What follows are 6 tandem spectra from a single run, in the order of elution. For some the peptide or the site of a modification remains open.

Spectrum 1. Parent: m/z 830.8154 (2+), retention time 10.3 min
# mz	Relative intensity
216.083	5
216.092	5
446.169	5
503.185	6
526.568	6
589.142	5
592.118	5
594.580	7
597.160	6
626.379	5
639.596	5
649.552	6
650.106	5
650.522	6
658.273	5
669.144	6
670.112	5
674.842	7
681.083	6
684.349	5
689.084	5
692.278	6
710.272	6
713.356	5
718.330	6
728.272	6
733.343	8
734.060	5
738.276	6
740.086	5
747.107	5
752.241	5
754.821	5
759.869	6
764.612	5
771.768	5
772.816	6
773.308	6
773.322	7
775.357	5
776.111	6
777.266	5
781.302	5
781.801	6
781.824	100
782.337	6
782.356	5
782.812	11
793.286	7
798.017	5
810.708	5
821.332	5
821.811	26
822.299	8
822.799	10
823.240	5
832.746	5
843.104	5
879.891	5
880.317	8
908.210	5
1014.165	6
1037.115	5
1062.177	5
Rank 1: QGGYGGSSSSSSYGS(ph)GR - 10% / QGGYGGSSSSSSY(ph)GSGR - 10% / QGGYGGSSSSSS(ph)YGSGR - 5% / QGGYGGSSSSS(ph)SYGSGR - 5%
Precursor neutral mass: 1659.616 Da
Explained peaks, taking the likeliest candidate: y7 at 793.286 | y8 at 880.317 | y15^2+ at 738.276 | b9 at 781.302 | y8-98 at 782.337 | b5-17 at 446.169 | b6-17 at 503.185 | precursor-98^2+ at 781.824 | precursor-18^2+ at 821.811 | precursor-17^2+ at 822.299 | precursor-17^2+ 13C at 822.799

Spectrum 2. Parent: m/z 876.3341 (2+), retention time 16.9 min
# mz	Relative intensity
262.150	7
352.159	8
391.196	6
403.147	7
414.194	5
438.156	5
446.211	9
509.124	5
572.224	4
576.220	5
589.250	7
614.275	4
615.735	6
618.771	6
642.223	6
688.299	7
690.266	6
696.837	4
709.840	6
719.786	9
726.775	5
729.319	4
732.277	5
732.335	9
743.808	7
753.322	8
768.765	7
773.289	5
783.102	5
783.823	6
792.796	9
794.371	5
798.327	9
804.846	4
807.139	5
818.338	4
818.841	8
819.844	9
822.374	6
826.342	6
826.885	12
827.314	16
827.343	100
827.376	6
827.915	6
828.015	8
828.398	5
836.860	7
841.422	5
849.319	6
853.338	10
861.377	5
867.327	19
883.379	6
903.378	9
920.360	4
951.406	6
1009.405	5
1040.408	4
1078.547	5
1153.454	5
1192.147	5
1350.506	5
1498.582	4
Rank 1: SKS(ph)EEAHAEDSVMDH - 98%
Bond coverage: 5 of 14; Precursor neutral mass: 1750.654 Da
Explained peaks: y9 at 1040.408 | y13^2+ at 768.765 | b7 at 849.319 | b8 at 920.360 | b12 at 1350.506 | y13-98^2+ at 719.786 | y14-98^2+ at 783.823 | b4-98 at 414.194 | b6-98 at 614.275 | b8-98 at 822.374 | b9-98 at 951.406 | b11-98 at 1153.454 | b13-18^2+ at 732.277 | b14-98 at 1498.582 | precursor-98^2+ at 827.343 | precursor-18^2+ at 867.327 | int AEDS at 403.147

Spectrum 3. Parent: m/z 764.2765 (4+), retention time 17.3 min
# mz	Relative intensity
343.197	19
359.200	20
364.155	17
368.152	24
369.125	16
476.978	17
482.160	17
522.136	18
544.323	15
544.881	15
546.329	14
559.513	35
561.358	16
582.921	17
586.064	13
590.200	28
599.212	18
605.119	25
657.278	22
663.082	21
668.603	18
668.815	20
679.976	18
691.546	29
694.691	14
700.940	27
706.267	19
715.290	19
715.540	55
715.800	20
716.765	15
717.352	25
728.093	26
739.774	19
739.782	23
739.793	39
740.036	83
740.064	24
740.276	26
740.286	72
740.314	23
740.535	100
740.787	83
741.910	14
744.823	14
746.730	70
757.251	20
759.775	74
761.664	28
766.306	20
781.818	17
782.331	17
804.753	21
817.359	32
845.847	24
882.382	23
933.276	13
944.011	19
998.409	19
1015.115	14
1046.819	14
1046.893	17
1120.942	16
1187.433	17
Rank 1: no peptide assigned
Precursor neutral mass: 3053.077 Da

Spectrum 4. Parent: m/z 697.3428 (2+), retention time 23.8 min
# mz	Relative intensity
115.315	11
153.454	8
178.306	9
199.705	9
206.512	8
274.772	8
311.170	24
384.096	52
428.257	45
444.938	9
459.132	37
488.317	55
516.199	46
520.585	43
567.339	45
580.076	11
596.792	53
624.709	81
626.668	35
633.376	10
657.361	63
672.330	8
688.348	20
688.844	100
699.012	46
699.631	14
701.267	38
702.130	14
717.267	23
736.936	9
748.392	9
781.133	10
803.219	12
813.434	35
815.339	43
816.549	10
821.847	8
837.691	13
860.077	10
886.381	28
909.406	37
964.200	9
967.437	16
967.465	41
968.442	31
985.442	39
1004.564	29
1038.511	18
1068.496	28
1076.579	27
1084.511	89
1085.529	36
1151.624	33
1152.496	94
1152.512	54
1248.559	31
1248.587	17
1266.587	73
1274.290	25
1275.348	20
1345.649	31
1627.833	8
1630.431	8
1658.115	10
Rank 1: KIGEGTY(ph)GVVYK - 95%
Bond coverage: 6 of 11; Precursor neutral mass: 1392.671 Da
Explained peaks: y7 at 909.406 | y10 at 1152.496 | b4 at 428.257 | b8 at 886.381 | b9 at 985.442 | b10 at 1084.511 | y11-17 at 1248.559 | b9-18 at 967.437 | precursor-18^2+ at 688.348 | int GTY(ph)G at 459.132

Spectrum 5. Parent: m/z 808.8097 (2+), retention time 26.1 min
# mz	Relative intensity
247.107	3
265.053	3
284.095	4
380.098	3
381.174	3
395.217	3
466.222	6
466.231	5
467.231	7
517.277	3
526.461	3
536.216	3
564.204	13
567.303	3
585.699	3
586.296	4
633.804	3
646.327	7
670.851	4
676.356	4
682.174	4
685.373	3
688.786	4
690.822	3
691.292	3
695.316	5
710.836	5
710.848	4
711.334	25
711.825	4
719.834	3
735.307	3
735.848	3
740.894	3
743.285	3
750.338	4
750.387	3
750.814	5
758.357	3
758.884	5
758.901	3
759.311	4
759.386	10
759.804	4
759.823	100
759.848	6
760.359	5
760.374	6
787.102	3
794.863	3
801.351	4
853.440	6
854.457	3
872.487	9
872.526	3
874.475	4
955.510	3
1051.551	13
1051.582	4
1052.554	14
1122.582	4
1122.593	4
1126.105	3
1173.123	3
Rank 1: S(ph)RSS(ph)S(ph)PVTELASR - 15% / S(ph)RS(ph)SS(ph)PVTELASR - 10% / SRS(ph)S(ph)S(ph)PVTELASR - 5%
Precursor neutral mass: 1615.605 Da
Explained peaks, taking the likeliest candidate: y6 at 676.356 | y8 at 872.487 | y8-18 at 854.457 | precursor-98^2+ at 759.823

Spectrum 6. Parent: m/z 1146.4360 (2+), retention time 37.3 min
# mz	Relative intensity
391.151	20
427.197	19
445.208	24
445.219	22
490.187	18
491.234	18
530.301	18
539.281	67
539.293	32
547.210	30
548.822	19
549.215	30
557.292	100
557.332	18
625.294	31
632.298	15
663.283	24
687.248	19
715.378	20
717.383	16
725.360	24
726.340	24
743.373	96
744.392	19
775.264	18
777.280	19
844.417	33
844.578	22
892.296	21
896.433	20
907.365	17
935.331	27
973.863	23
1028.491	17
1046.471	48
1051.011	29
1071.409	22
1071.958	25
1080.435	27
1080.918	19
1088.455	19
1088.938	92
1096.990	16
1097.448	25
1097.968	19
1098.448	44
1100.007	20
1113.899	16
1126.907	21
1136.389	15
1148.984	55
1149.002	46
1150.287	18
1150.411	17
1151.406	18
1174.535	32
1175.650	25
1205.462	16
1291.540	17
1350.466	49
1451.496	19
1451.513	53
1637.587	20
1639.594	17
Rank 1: DNLTLWTSDS(ph)AGEEC(cam)DAAEGA - 55%
Precursor neutral mass: 2290.857 Da
Explained peaks: b5 at 557.292 | b6 at 743.373 | b7 at 844.417 | b9 at 1046.471 | y14-98 at 1350.466 | y15-98 at 1451.513 | y16-98 at 1637.587 | b5-18 at 539.281 | b6-18 at 725.360 | b6-17 at 726.340 | a6 at 715.378 | precursor-98^2+ at 1097.448

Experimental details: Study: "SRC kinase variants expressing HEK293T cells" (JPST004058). Species sampled: Homo sapiens. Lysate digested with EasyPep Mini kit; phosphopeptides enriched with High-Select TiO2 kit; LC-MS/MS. Experimental condition: strain: HEK293T; material: cell lysate; extract: TiO2 phosphopeptide enrichment. Protein cleavage by trypsin.